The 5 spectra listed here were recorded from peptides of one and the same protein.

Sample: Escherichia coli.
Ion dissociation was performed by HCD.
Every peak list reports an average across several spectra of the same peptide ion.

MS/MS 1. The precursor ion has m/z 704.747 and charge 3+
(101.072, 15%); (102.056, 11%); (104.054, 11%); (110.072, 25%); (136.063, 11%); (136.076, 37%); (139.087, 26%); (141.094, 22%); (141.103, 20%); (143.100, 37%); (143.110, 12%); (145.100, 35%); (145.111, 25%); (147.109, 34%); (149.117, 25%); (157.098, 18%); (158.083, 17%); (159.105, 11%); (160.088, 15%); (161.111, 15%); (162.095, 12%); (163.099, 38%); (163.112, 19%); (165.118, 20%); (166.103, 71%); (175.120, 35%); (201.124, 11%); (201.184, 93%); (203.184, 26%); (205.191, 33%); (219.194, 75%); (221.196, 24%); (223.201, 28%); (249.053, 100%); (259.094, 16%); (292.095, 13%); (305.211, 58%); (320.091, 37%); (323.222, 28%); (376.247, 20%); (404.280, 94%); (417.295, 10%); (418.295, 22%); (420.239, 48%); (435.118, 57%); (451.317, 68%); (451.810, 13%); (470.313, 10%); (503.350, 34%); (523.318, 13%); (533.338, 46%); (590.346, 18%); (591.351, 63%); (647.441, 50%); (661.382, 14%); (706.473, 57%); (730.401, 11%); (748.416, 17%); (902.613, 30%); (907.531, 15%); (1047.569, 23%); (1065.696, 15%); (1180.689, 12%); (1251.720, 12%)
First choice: [iTRAQ8plex]-DLQSIADYPVK[iTRAQ8plex]VR
Match probability: 0.99
Close rivals: none found
Explained peaks:
(101.072, 15%) Imm-Q; (102.056, 11%) ?; (104.054, 11%) ?; (110.072, 25%) ?; (136.063, 11%) ?; (136.076, 37%) Imm-Y; (139.087, 26%) ?; (141.094, 22%) ?; (141.103, 20%) ?; (143.100, 37%) ?; (143.110, 12%) ?; (145.100, 35%) ?; (145.111, 25%) ?; (147.109, 34%) ?; (149.117, 25%) ?; (157.098, 18%) ?; (158.083, 17%) ?; (159.105, 11%) ?; (160.088, 15%) ?; (161.111, 15%) ?; (162.095, 12%) ?; (163.099, 38%) ?; (163.112, 19%) ?; (165.118, 20%) ?; (166.103, 71%) ?; (175.120, 35%) y1; (201.124, 11%) ?; (201.184, 93%) ?; (203.184, 26%) ?; (205.191, 33%) ?; (219.194, 75%) ?; (221.196, 24%) ?; (223.201, 28%) ?; (249.053, 100%) ?; (259.094, 16%) ?; (292.095, 13%) ?; (305.211, 58%) tag ion; (320.091, 37%) ?; (323.222, 28%) ?; (376.247, 20%) ?; (404.280, 94%) ?; (417.295, 10%) ?; (418.295, 22%) ?; (420.239, 48%) b1; (435.118, 57%) ?; (451.317, 68%) ?; (451.810, 13%) y5++; (470.313, 10%) ?; (503.350, 34%) ?; (523.318, 13%) ?; (533.338, 46%) b2; (590.346, 18%) ?; (591.351, 63%) ?; (647.441, 50%) ?; (661.382, 14%) b3; (706.473, 57%) y3; (730.401, 11%) b4-H2O; (748.416, 17%) b4; (902.613, 30%) y5; (907.531, 15%) ?; (1047.569, 23%) b7; (1065.696, 15%) y6; (1180.689, 12%) y7; (1251.720, 12%) y8

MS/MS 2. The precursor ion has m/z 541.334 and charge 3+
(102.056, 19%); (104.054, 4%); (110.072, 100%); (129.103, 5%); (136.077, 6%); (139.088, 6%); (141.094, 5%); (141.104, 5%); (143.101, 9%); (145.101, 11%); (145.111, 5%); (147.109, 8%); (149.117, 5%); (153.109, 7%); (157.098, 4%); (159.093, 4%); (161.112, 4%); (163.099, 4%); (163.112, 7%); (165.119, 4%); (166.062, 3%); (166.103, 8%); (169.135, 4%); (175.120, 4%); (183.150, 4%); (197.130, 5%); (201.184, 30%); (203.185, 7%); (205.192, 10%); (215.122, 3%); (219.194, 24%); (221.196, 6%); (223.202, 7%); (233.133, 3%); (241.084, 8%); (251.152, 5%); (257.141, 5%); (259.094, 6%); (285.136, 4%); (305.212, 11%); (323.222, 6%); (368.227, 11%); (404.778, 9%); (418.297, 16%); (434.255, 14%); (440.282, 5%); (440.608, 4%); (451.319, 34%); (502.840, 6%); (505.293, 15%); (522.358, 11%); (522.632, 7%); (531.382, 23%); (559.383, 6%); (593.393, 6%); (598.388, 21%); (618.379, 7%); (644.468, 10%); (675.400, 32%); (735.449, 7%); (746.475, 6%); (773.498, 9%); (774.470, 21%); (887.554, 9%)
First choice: [iTRAQ8plex]-EALGVLHFK[iTRAQ8plex]
Match probability: 0.99
Close rivals: none found
Explained peaks:
(102.056, 19%) Imm-E; (104.054, 4%) ?; (110.072, 100%) Imm-H; (129.103, 5%) int(GV-CO); (136.077, 6%) ?; (139.088, 6%) ?; (141.094, 5%) ?; (141.104, 5%) ?; (143.101, 9%) ?; (145.101, 11%) ?; (145.111, 5%) ?; (147.109, 8%) ?; (149.117, 5%) ?; (153.109, 7%) ?; (157.098, 4%) int(GV); (159.093, 4%) ?; (161.112, 4%) ?; (163.099, 4%) ?; (163.112, 7%) ?; (165.119, 4%) ?; (166.062, 3%) ?; (166.103, 8%) ?; (169.135, 4%) ?; (175.120, 4%) ?; (183.150, 4%) ?; (197.130, 5%) ?; (201.184, 30%) ?; (203.185, 7%) ?; (205.192, 10%) ?; (215.122, 3%) ?; (219.194, 24%) ?; (221.196, 6%) ?; (223.202, 7%) ?; (233.133, 3%) ?; (241.084, 8%) ?; (251.152, 5%) int(LH); (257.141, 5%) int(HF-CO); (259.094, 6%) ?; (285.136, 4%) int(HF); (305.212, 11%) tag ion; (323.222, 6%) ?; (368.227, 11%) y3++; (404.778, 9%) ?; (418.297, 16%) ?; (434.255, 14%) b1; (440.282, 5%) ?; (440.608, 4%) ?; (451.319, 34%) y1; (502.840, 6%) ?; (505.293, 15%) b2; (522.358, 11%) ?; (522.632, 7%) ?; (531.382, 23%) ?; (559.383, 6%) ?; (593.393, 6%) ?; (598.388, 21%) y2; (618.379, 7%) b3; (644.468, 10%) ?; (675.400, 32%) b4; (735.449, 7%) y3; (746.475, 6%) a5; (773.498, 9%) ?; (774.470, 21%) b5; (887.554, 9%) b6

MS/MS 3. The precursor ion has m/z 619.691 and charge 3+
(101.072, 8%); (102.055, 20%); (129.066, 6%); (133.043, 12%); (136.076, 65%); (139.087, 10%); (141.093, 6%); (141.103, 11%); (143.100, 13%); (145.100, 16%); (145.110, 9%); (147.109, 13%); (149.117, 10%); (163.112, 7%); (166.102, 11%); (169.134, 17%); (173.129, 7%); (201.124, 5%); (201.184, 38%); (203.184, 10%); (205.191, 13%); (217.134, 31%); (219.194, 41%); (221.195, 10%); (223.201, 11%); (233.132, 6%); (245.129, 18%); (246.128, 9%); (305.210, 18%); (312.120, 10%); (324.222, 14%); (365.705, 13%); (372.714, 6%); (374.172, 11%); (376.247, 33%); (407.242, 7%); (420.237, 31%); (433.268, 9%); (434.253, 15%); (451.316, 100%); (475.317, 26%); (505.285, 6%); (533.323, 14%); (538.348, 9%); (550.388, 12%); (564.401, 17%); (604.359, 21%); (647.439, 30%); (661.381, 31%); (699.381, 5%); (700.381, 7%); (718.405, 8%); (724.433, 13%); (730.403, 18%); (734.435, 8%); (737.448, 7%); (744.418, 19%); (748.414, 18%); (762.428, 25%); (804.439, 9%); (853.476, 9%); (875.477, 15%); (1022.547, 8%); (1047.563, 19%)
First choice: [iTRAQ8plex]-DLQSIADYPVK[iTRAQ8plex]
Match probability: 0.99
Close rivals: none found
Explained peaks:
(101.072, 8%) Imm-Q; (102.055, 20%) ?; (129.066, 6%) ?; (133.043, 12%) ?; (136.076, 65%) Imm-Y; (139.087, 10%) ?; (141.093, 6%) ?; (141.103, 11%) ?; (143.100, 13%) ?; (145.100, 16%) ?; (145.110, 9%) ?; (147.109, 13%) ?; (149.117, 10%) ?; (163.112, 7%) ?; (166.102, 11%) ?; (169.134, 17%) ?; (173.129, 7%) ?; (201.124, 5%) ?; (201.184, 38%) ?; (203.184, 10%) ?; (205.191, 13%) ?; (217.134, 31%) ?; (219.194, 41%) ?; (221.195, 10%) ?; (223.201, 11%) ?; (233.132, 6%) ?; (245.129, 18%) ?; (246.128, 9%) ?; (305.210, 18%) tag ion; (312.120, 10%) ?; (324.222, 14%) y3++; (365.705, 13%) ?; (372.714, 6%) ?; (374.172, 11%) ?; (376.247, 33%) ?; (407.242, 7%) ?; (420.237, 31%) b1; (433.268, 9%) ?; (434.253, 15%) ?; (451.316, 100%) y1; (475.317, 26%) ?; (505.285, 6%) ?; (533.323, 14%) b2; (538.348, 9%) ?; (550.388, 12%) y2; (564.401, 17%) ?; (604.359, 21%) ?; (647.439, 30%) y3; (661.381, 31%) b3; (699.381, 5%) ?; (700.381, 7%) ?; (718.405, 8%) ?; (724.433, 13%) ?; (730.403, 18%) b4-H2O; (734.435, 8%) ?; (737.448, 7%) ?; (744.418, 19%) ?; (748.414, 18%) b4; (762.428, 25%) ?; (804.439, 9%) ?; (853.476, 9%) ?; (875.477, 15%) ?; (1022.547, 8%) ?; (1047.563, 19%) b7

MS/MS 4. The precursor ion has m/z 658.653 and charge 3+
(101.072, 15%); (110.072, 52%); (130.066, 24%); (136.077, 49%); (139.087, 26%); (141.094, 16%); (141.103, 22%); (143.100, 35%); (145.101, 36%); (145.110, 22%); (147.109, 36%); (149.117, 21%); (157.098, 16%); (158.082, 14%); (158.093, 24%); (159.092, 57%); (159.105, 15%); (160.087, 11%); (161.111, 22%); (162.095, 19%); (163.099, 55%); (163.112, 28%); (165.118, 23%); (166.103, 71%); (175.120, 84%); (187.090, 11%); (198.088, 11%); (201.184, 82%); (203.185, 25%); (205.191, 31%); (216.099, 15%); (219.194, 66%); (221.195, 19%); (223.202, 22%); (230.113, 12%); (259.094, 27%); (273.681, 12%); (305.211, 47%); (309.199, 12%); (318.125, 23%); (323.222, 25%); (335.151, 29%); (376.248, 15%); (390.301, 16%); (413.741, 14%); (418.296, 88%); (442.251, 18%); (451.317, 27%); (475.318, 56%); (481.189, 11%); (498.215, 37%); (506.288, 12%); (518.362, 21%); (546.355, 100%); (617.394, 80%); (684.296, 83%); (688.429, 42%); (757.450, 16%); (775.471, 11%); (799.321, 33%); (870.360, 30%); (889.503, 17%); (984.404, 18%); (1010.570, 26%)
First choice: [iTRAQ8plex]-IGAAASNTNADWYC[Carbamidomethyl]R
Match probability: 0.99
Close rivals: none found
Explained peaks:
(101.072, 15%) ?; (110.072, 52%) ?; (130.066, 24%) ?; (136.077, 49%) Imm-Y; (139.087, 26%) ?; (141.094, 16%) ?; (141.103, 22%) ?; (143.100, 35%) ?; (145.101, 36%) ?; (145.110, 22%) ?; (147.109, 36%) ?; (149.117, 21%) ?; (157.098, 16%) ?; (158.082, 14%) ?; (158.093, 24%) y1-NH3; (159.092, 57%) Imm-W; (159.105, 15%) ?; (160.087, 11%) ?; (161.111, 22%) ?; (162.095, 19%) ?; (163.099, 55%) ?; (163.112, 28%) ?; (165.118, 23%) ?; (166.103, 71%) ?; (175.120, 84%) y1; (187.090, 11%) ?; (198.088, 11%) int(NT-H2O); (201.184, 82%) ?; (203.185, 25%) ?; (205.191, 31%) ?; (216.099, 15%) int(NT); (219.194, 66%) ?; (221.195, 19%) ?; (223.202, 22%) ?; (230.113, 12%) int(AAS); (259.094, 27%) ?; (273.681, 12%) ?; (305.211, 47%) tag ion; (309.199, 12%) ?; (318.125, 23%) y2-NH3; (323.222, 25%) ?; (335.151, 29%) y2; (376.248, 15%) ?; (390.301, 16%) a1; (413.741, 14%) ?; (418.296, 88%) b1; (442.251, 18%) ?; (451.317, 27%) ?; (475.318, 56%) b2; (481.189, 11%) y3-NH3; (498.215, 37%) y3; (506.288, 12%) ?; (518.362, 21%) a3; (546.355, 100%) b3; (617.394, 80%) b4; (684.296, 83%) y4; (688.429, 42%) b5; (757.450, 16%) b6-H2O; (775.471, 11%) b6; (799.321, 33%) y5; (870.360, 30%) y6; (889.503, 17%) b7; (984.404, 18%) y7; (1010.570, 26%) ?

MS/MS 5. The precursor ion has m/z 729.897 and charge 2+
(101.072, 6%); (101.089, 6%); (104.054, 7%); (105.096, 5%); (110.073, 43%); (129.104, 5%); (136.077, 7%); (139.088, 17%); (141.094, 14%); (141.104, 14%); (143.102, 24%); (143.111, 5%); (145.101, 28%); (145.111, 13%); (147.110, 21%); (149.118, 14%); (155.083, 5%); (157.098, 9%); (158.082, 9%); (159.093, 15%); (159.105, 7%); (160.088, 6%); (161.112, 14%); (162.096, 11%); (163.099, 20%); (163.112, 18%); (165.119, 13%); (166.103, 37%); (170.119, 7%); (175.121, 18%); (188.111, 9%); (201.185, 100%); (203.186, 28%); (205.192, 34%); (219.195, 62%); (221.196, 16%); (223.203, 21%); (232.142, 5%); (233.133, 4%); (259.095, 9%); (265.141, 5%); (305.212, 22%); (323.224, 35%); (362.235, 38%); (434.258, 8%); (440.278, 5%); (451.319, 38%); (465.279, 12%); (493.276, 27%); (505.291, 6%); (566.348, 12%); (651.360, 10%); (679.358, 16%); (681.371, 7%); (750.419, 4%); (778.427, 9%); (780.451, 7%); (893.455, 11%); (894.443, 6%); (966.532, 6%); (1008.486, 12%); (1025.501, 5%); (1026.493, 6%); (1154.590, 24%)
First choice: [iTRAQ8plex]-GMWVDDK[iTRAQ8plex]
Match probability: 0.99
Close rivals: none found
Explained peaks:
(101.072, 6%) ?; (101.089, 6%) ?; (104.054, 7%) Imm-M; (105.096, 5%) ?; (110.073, 43%) ?; (129.104, 5%) ?; (136.077, 7%) ?; (139.088, 17%) ?; (141.094, 14%) ?; (141.104, 14%) ?; (143.102, 24%) ?; (143.111, 5%) ?; (145.101, 28%) ?; (145.111, 13%) ?; (147.110, 21%) ?; (149.118, 14%) ?; (155.083, 5%) ?; (157.098, 9%) ?; (158.082, 9%) ?; (159.093, 15%) Imm-W; (159.105, 7%) ?; (160.088, 6%) ?; (161.112, 14%) ?; (162.096, 11%) ?; (163.099, 20%) ?; (163.112, 18%) ?; (165.119, 13%) ?; (166.103, 37%) ?; (170.119, 7%) ?; (175.121, 18%) ?; (188.111, 9%) ?; (201.185, 100%) ?; (203.186, 28%) ?; (205.192, 34%) ?; (219.195, 62%) ?; (221.196, 16%) ?; (223.203, 21%) ?; (232.142, 5%) ?; (233.133, 4%) ?; (259.095, 9%) ?; (265.141, 5%) ?; (305.212, 22%) tag ion; (323.224, 35%) ?; (362.235, 38%) b1; (434.258, 8%) ?; (440.278, 5%) ?; (451.319, 38%) y1; (465.279, 12%) a2; (493.276, 27%) b2; (505.291, 6%) ?; (566.348, 12%) y2; (651.360, 10%) a3; (679.358, 16%) b3; (681.371, 7%) y3; (750.419, 4%) ?; (778.427, 9%) b4; (780.451, 7%) y4; (893.455, 11%) b5; (894.443, 6%) b5 M+1; (966.532, 6%) y5; (1008.486, 12%) b6; (1025.501, 5%) ?; (1026.493, 6%) ?; (1154.590, 24%) ?

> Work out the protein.
CDP-diacylglycerol--serine O-phosphatidyltransferase PssA (pssA, P23830).

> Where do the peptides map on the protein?
IGAAASNTNADWYCR (97-111), EALGVLHFK (132-140), GMWVDDK (360-366), DLQSIADYPVK (420-430), DLQSIADYPVKVR (420-432).

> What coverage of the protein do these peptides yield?
44 of 451 residues (10%).